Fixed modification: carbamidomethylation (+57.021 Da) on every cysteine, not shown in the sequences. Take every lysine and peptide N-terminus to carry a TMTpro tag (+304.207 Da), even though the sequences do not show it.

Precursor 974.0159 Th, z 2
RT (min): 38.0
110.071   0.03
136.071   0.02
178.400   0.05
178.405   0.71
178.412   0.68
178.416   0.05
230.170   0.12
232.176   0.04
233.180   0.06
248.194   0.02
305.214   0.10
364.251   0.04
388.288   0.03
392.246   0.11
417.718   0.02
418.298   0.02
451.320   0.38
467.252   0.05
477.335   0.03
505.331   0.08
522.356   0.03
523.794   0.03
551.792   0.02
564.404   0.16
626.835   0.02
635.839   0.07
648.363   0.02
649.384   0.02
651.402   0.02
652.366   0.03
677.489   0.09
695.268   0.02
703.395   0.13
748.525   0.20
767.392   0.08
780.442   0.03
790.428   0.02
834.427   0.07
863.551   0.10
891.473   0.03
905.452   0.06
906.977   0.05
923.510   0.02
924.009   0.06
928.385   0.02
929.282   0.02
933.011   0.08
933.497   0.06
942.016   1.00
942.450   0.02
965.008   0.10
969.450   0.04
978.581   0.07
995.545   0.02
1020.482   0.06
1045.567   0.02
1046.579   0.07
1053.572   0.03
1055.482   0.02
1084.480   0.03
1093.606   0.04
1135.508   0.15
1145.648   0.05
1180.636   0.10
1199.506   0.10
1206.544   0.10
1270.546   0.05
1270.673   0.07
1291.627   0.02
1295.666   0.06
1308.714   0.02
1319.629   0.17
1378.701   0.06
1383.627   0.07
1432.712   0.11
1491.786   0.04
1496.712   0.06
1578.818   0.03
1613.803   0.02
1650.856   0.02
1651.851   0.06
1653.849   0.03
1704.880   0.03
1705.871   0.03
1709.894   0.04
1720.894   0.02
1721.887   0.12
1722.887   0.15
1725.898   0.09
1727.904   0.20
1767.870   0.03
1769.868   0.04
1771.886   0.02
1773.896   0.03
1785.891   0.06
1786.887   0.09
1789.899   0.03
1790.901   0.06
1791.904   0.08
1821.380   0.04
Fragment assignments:
- 451.320: y1 +K
- 564.404: y2 +L
- 677.489: y3 +L
- 748.525: y4 +A
- 863.551: y5 +D
- 978.581: y6 +D
- 1093.606: y7 +D
- 1180.636: y8 +S
- 1295.666: y9 +D
- 392.246: b1 +S
- 505.331: b2 +L
- 652.366: b3 +M[+15.9949]
- 767.392: b4 +D
- 969.450: b6 +SD
- 1084.480: b7 +D
- 1199.506: b8 +D
- 1270.546: b9 +A
- 1383.627: b10 +L
- 1496.712: b11 +L
- 1378.701: y10-CH4SO
- 1491.786: y11-CH4SO
- 703.395: b4-CH4SO
- 790.428: b5-CH4SO
- 905.452: b6-CH4SO
- 1020.482: b7-CH4SO
- 1135.508: b8-CH4SO
- 1206.544: b9-CH4SO
- 1319.629: b10-CH4SO
- 1432.712: b11-CH4SO
- 364.251: a1
- 477.335: a2
- 942.016: precursor-CH4SO^2+
- 965.008: precursor-H2O^2+
- 305.214: intact tag
ID: SLM[+15.9949]DSDDDALLK (99%)
PTMs: oxidation on M3
Molecular formula: C70[13C]14H141N15[15N]4O30S
Calculated monoisotopic mass: 1946.0164 Da
Error: +0.5 ppm
Explained intensity: 48%
Bonds covered: 11 of 11
Species: Homo sapiens

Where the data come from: Organism: Homo sapiens. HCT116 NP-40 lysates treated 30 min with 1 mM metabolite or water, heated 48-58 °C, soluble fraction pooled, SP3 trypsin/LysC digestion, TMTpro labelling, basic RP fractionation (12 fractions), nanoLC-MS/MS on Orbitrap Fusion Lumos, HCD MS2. For digestion, trypsin was used. For these measurements the instrument was Orbitrap Fusion Lumos and fragmentation was done by HCD.